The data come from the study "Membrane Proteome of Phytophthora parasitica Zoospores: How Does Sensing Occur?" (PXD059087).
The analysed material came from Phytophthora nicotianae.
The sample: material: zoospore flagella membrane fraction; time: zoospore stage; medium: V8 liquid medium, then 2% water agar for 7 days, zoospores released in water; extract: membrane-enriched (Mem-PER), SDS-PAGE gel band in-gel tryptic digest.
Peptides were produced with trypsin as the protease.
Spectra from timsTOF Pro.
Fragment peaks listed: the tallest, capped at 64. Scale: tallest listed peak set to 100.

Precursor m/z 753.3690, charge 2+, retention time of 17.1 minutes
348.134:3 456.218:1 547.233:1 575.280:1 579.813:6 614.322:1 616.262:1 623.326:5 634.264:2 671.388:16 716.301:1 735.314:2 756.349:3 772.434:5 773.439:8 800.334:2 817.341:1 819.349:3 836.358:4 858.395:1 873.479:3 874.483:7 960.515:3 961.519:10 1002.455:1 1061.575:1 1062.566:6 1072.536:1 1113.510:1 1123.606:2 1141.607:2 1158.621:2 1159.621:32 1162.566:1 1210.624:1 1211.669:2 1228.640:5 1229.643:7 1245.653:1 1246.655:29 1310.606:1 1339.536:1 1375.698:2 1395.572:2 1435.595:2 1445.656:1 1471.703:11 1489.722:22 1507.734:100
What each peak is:
671.388: y6
772.434: y7
873.479: y8
960.515: y9
1061.575: y10
1158.621: y11
579.813: y11²⁺
1245.653: y12
623.326: y12²⁺
1141.607: y11-NH3
1228.640: y12-NH3
614.322: y12-H2O²⁺
716.301: b7-H2O
817.341: b8-H2O
1229.643: y12-NH3+i
Candidate: MESPTSTTPLNATR
Match confidence: near certain, 99%
Other candidates: none close
Elemental formula: C61H104N18O24S
Monoisotopic mass: 1504.7192 Da
Error: +2.8 ppm
Intensity explained: 18%
Backbone bonds with an ion: 7 of 13
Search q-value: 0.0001
Neutral mass: 1504.723 Da
Order not shown by the fragments: M1-E2, P9-R14